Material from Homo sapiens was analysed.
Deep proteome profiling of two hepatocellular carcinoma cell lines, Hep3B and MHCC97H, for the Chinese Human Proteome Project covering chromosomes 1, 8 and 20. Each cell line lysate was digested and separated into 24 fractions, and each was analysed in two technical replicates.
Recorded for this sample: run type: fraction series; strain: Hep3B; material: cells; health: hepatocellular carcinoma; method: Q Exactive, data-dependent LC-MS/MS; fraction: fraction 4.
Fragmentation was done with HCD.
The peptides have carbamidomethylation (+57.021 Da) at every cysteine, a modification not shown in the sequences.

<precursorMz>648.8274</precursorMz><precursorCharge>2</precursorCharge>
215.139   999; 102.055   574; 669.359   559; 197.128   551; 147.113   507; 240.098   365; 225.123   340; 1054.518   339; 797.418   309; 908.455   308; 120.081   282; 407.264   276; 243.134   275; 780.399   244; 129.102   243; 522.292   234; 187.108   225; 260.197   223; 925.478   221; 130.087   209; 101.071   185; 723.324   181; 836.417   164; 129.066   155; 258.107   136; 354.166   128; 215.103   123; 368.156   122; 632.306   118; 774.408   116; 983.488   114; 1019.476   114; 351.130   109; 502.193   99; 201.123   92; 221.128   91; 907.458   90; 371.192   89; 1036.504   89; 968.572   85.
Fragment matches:
147.113 → y1
260.197 → y2
407.264 → y3
522.292 → y4
669.359 → y5
797.418 → y6
925.478 → y7
1054.518 → y8
243.134 → b2
129.102 → y1-H2O
130.087 → y1-NH3
780.399 → y6-NH3
907.458 → y7-H2O
908.455 → y7-NH3
1036.504 → y8-H2O
225.123 → b2-H2O
354.166 → b3-H2O
102.055 → a1
215.139 → a2
240.098 → internal-EQ-H2O
258.107 → internal-EQ
371.192 → internal-LEQ
101.071 → Q immonium
120.081 → F immonium
Call: ELEQQFDFLK 99%
Matched intensity: 75%; Cleavages seen: 8 of 9; Protein match: Dr1-associated corepressor (DRAP1, Q14919); Residues: 75-84; Order not shown by the fragments: E1-L2